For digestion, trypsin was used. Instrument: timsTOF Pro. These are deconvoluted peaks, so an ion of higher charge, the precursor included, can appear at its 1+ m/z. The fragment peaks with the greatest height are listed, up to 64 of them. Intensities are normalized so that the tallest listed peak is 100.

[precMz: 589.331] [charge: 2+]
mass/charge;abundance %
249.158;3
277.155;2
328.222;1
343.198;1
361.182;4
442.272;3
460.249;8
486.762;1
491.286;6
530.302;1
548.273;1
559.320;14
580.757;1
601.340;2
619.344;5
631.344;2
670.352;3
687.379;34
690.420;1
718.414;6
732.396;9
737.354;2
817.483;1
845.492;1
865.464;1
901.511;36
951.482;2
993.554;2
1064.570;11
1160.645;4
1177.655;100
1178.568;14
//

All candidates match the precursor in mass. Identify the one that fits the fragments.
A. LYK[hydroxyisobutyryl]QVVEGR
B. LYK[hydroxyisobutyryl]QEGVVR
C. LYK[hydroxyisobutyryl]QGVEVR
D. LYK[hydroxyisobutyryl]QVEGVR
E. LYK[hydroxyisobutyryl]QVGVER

A
The number of matched b and y ions is 11 for A, 7 for B, 7 for C, 9 for D and 9 for E.

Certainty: probable, 90%
Labelled peaks: a2 249.158, b2 277.155, int K[hydroxyisobutyryl]Q 343.198, y3 361.182, y4 460.249, b3 491.286, y5 559.320, b4-H2O 601.340, b4 619.344, y6-NH3 670.352, y6 687.379, a5 690.420, b5 718.414, b6 817.483, y7 901.511, y8 1064.570, precursor 1177.655